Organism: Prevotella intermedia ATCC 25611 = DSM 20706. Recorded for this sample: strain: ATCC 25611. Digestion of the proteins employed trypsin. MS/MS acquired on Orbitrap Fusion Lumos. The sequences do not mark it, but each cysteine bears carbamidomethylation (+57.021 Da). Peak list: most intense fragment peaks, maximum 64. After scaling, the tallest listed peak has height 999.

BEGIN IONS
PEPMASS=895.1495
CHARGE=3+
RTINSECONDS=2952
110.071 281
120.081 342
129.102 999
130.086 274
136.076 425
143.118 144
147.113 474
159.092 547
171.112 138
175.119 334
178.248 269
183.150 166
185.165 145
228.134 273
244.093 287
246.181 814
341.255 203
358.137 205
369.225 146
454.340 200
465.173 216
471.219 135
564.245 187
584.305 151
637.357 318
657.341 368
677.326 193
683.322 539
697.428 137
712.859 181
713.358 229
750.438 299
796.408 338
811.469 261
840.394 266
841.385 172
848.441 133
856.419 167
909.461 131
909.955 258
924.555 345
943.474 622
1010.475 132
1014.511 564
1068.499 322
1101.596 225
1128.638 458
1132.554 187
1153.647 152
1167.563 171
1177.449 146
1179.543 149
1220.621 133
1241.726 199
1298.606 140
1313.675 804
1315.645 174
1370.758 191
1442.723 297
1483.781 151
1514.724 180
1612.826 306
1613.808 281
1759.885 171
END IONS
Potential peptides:
#1 KVILNENIFGIEPN(deam)DHVLYLDVK 98%
Calculated mass: 2682.4269 Da | Intensity explained: 61% | Backbone bonds with an ion: 14 of 22 | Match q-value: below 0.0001 | Protein's organism: Prevotella intermedia | Measured neutral mass: 2682.427 Da | Residues whose order the peaks leave open: K1-I3, N5-E6, P13-N14, D15-V17, Y19-D21
What each peak is:
m/z 110.071: Imm-H
m/z 120.081: Imm-F
m/z 129.102: y1-H2O
m/z 130.086: y1-NH3
m/z 136.076: Imm-Y
m/z 143.118: GI-CO internal
m/z 147.113: y1
m/z 171.112: GI internal
m/z 228.134: LN internal
m/z 244.093: NE internal
m/z 246.181: y2
m/z 341.255: b3
m/z 358.137: NEN internal
m/z 454.340: b4
m/z 465.173: PN(deam)DH internal
m/z 471.219: LNEN internal
m/z 564.245: PN(deam)DHV internal
m/z 637.357: y5
m/z 657.341: y11 2+
m/z 677.326: PN(deam)DHVL internal
m/z 697.428: b6
m/z 712.859: y12-H2O 2+
m/z 713.358: y12-H2O 2+ 13C
m/z 750.438: y6
m/z 811.469: b7
m/z 909.461: b16-NH3 2+
m/z 909.955: b16-NH3 2+ 13C
m/z 924.555: b8
m/z 1101.596: y9
m/z 1128.638: b10
m/z 1241.726: b11
m/z 1313.675: y11
m/z 1370.758: b12
m/z 1442.723: y12
m/z 1612.826: y14
m/z 1759.885: y15